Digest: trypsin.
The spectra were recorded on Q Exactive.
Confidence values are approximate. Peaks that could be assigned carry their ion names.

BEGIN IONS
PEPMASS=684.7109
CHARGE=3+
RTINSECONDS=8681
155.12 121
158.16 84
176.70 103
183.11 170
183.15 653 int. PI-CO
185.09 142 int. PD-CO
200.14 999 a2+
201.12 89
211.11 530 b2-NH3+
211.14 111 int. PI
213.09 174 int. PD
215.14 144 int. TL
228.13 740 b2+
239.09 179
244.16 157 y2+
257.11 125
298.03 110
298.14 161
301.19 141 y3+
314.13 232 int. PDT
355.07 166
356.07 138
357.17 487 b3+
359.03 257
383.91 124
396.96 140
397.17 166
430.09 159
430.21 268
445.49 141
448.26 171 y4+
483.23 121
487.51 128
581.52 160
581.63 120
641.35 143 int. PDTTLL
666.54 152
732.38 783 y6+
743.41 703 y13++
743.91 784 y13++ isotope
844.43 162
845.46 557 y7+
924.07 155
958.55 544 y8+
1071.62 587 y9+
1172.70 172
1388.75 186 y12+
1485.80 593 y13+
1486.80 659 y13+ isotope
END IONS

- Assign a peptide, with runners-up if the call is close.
  NLEPIPDTTLLIHFFGPK
Estimated probability: 99%

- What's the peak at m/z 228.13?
  The peak at m/z 228.13 is assigned to b2+, which represents the first 2 residues (NL), charge 1+.

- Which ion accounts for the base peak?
  The ion observed at m/z 200.14 is a2+. It represents the first 2 residues (NL), charge 1+, minus CO.